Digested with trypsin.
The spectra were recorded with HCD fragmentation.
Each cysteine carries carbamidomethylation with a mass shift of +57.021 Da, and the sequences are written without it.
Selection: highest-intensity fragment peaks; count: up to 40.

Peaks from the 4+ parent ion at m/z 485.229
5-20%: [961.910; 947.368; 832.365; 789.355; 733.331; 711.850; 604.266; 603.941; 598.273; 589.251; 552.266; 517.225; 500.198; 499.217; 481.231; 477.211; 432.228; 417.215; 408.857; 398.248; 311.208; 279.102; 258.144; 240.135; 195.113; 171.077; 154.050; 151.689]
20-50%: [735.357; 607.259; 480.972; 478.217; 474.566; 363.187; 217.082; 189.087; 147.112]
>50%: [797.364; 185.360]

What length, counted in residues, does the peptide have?
17 residues.

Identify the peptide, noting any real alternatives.
KSEGDGDKEEKKEDSEK
P(correct): 99%
Alternatives: n/a

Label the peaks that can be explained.
y1 +K 147.112, y3 +SE 363.187, y4 +D 478.217, y5 +E 607.259, y6 +K 735.357, y7++ +K 432.228, y10+++ +KEE 417.215, y12+++ +GD 474.566, y14++ +GD 797.364, y16+++ +SE 603.941, b5 517.225, y2-H2O 258.144, y5-H2O 589.251, y9-H2O++ 552.266, b5-H2O 499.217, b5-NH3 500.198, parent-NH3++++ 480.972, SE-CO internal 189.087, SE internal 217.082

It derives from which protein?
Serrate RNA effector molecule homolog (SRRT, Q9BXP5), residues 327 to 343.

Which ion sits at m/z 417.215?
The peak at m/z 417.215 is the ion y10+++, which here means the last 10 residues (KEEKKEDSEK), charge 3+.

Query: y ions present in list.
y1, y3, y4, y5, y6, y7, y10, y12, y14 and y16.